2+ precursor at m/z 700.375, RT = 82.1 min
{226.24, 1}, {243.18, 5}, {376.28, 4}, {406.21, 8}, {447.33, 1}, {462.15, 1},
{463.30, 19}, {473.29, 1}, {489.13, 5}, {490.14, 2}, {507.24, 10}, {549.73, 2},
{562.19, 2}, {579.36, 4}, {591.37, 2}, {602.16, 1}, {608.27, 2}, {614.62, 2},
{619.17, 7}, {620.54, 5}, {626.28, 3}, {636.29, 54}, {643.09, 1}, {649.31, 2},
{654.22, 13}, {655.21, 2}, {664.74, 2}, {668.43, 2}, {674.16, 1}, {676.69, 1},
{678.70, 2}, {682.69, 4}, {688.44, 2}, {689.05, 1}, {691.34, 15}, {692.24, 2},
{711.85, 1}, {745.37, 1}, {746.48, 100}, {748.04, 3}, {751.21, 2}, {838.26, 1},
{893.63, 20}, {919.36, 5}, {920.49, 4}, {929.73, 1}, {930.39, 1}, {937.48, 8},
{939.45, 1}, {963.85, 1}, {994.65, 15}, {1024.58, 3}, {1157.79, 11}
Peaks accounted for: 746.48 [y5], 636.29 [b5-18], 893.63 [y6], 463.30 [y2], 994.65 [y7], 691.34 [p-18^2+], 654.22 [b5], 1157.79 [y8], 507.24 [b4], 406.21 [b3], 937.48 [b8], 243.18 [b2], 919.36 [b8-18], 376.28 [y1], 579.36 [y8^2+], 626.28 [a5], 1024.58 [b9], 649.31 [y4], 655.21 [b5 isotope]
First choice: NQYTFPSVSK[TMT6plex] [99%]
Mods: a TMT 6/10/11-plex tag on K10
Calculated mass: 1398.7346 Da
Cleavages seen: 7 of 9
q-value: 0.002
Protein's organism: Paratrimastix pyriformis
Order not fixed by the main ion series: N1-Q2, S7-V8

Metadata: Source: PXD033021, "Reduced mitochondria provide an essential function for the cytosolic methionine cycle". The sample was taken from Paratrimastix pyriformis. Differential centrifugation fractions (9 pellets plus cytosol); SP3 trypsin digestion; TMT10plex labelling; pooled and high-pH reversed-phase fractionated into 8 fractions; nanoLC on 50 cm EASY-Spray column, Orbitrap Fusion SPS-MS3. Experimental condition: material: cells; tmt channels: differential centrifugation subcellular fractions (LOPIT). Protease: trypsin. Instrument = Orbitrap Fusion; fragmentation = CID. Fragments were measured at unit resolution, so match them within 0.5 m/z.